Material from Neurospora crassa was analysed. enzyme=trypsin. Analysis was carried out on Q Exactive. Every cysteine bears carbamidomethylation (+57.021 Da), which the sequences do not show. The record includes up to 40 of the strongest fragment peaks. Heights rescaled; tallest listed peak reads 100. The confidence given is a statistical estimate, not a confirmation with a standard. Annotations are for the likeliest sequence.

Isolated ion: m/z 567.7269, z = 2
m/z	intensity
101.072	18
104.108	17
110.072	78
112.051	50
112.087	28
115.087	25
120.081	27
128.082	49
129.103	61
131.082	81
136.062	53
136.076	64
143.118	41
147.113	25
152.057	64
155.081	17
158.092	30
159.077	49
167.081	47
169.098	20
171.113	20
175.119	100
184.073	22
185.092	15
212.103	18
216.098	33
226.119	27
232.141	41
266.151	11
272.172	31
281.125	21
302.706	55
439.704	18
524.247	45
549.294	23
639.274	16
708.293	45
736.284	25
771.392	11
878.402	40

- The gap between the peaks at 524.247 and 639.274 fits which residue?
  The distance between the peaks is 115.027, which fits the residue mass of aspartate (D), 115.027.

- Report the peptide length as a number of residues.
  A total of 10 residues.

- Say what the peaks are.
  175.119 y1 | 232.141 y2 | 524.247 y4 | 639.274 y5 | 159.077 b2 | 216.098 b3 | 158.092 y1-17 | 708.293 y6-98 | 878.402 y8-98 | 439.704 y8-98^2+ | 131.082 a2 | 112.087 Imm-R-17 | 136.076 Imm-Y

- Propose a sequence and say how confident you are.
  1. SAGLS[+79.9663]DYEGR: very high, 99%

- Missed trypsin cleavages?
  Count: 0.

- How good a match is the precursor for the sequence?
  Calc. m/z 567.7268, error +0.2 ppm.

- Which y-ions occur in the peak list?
  y1, y2, y4 and y5.

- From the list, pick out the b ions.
  b2 and b3.